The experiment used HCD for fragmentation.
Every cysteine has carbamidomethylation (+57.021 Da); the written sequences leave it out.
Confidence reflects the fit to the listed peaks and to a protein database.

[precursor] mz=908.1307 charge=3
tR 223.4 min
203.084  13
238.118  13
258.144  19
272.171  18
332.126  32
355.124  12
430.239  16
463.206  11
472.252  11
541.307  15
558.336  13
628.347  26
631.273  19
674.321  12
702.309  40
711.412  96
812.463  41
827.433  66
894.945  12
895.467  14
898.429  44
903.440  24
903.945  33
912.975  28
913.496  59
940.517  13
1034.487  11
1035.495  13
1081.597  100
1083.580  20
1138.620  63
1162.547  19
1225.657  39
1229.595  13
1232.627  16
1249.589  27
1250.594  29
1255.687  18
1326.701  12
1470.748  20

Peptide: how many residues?
It contains 29 residues.

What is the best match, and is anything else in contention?
MAELGEAPVPASVGSTSGPATTPLASAPR (99%)

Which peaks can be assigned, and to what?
{"272.17": "y2 +PR", "430.24": "y4 +SA", "711.41": "y7 +PLA", "812.46": "y8 +T", "913.50": "y9 +T", "1081.60": "y11 +PA", "541.31": "y11^2+", "1138.62": "y12 +G", "1225.66": "y13 +S", "1326.70": "y14 +T", "1470.75": "y16 +GS", "912.98": "y20^2+", "203.08": "b2 +MA", "332.13": "b3 +E", "631.27": "b6 +LGE", "702.31": "b7 +A", "898.43": "b9 +PV", "258.14": "int ASV"}

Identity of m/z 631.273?
m/z 631.273: b6, the first 6 residues (MAELGE), charge 1+.